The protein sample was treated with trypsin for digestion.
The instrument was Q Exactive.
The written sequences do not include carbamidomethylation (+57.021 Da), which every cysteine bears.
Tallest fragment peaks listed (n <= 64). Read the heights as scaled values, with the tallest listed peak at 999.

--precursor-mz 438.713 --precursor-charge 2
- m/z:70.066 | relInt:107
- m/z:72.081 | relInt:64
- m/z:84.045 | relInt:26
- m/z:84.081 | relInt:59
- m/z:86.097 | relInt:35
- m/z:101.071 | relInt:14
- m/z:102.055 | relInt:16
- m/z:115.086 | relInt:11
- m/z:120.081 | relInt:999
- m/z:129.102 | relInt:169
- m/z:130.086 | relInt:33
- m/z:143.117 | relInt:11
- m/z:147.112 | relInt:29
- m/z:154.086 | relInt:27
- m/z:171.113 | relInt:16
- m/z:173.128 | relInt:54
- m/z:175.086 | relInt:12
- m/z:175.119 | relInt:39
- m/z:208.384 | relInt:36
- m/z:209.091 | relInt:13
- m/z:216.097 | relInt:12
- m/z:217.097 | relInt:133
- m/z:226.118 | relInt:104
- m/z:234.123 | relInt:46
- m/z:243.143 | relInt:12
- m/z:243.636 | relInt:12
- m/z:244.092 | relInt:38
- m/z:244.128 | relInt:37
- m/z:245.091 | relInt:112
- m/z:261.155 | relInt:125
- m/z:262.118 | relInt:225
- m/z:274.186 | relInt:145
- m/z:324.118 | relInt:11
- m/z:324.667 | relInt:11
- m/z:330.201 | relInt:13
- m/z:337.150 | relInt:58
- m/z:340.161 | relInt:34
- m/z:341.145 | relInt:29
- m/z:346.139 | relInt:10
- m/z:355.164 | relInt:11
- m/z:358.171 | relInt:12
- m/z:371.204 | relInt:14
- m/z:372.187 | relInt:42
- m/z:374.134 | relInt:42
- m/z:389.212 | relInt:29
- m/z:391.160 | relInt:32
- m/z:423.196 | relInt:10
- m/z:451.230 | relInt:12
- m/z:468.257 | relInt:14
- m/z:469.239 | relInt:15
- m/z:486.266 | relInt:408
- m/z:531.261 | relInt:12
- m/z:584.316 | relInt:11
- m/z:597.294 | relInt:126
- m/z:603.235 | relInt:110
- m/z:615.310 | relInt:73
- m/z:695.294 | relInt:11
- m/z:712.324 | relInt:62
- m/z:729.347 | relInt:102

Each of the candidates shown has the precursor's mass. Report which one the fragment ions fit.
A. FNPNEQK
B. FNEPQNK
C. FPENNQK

B, i.e. FNEPQNK.

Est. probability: 99%
Peak annotations:
mz,ion
70.066,Imm-P
84.045,Imm-E-H2O
84.081,Imm-K-NH3
101.071,Imm-Q
102.055,Imm-E
120.081,Imm-F
129.102,y1-H2O
130.086,y1-NH3
147.112,y1
216.097,int. NE-CO
226.118,int. PQ
234.123,a2
243.143,y2-H2O
243.636,y4²⁺
244.092,int. NE
244.128,y2-NH3
245.091,b2-NH3
261.155,y2
262.118,b2
340.161,int. PQN
341.145,int. NEP
371.204,y3-H2O
372.187,y3-NH3
374.134,b3-NH3
389.212,y3
391.160,b3
468.257,y4-H2O
469.239,y4-NH3
486.266,y4
597.294,y5-H2O
615.310,y5
712.324,y6-NH3
729.347,y6